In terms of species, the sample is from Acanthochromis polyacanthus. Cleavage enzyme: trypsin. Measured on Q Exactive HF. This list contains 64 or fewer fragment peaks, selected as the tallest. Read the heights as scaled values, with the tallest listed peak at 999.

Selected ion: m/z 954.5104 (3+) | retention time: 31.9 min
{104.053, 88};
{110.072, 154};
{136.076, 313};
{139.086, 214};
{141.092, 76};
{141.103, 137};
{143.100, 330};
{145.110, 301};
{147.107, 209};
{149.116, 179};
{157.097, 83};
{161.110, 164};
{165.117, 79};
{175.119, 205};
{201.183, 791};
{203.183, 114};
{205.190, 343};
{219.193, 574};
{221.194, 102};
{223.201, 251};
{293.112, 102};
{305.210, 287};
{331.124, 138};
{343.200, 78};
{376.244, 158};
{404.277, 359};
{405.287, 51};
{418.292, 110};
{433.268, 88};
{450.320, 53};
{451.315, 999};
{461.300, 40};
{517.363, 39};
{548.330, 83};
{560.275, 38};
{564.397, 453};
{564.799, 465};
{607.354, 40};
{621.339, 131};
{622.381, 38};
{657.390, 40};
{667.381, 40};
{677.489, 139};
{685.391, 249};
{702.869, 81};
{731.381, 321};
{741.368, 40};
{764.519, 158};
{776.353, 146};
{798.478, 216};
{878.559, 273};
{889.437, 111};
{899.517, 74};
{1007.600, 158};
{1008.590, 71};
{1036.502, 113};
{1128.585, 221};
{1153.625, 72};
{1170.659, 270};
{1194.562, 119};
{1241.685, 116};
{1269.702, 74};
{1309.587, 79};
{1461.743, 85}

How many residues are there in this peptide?
Number of residues: 21.

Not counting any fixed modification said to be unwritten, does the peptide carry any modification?
Yes, an iTRAQ 8-plex tag on the N-terminus and an iTRAQ 8-plex tag on K21.

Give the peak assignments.
* 104.05 = Imm-M
* 110.07 = Imm-H
* 136.08 = Imm-Y
* 293.11 = int. YE
* 305.21 = whole tag
* 331.12 = int. ENS
* 343.20 = b4++
* 404.28 = b1+
* 451.32 = y1+
* 461.30 = b2+
* 548.33 = b3+
* 564.40 = y2+
* 564.80 = b9++
* 621.34 = b10++
* 657.39 = a4+
* 667.38 = b4-H2O+
* 677.49 = y3+
* 685.39 = b4+
* 702.87 = b11++
* 731.38 = b12++
* 764.52 = y4+
* 798.48 = b5+
* 878.56 = y5+
* 899.52 = b6+
* 1007.60 = y6+
* 1128.59 = b9+
* 1153.63 = y7-NH3+
* 1170.66 = y7+
* 1241.69 = b10+
* 1461.74 = b12+

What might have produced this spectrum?
[iTRAQ8plex]-VGSHITGGDIYGMVYENSLIK[iTRAQ8plex] (firm, 99%)

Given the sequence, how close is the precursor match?
A theoretical m/z of 954.5158 puts the error at -5.6 ppm.

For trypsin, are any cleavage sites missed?
No, none.

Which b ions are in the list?
b1, b2, b3, b4, b5, b6, b9, b10, b11 and b12.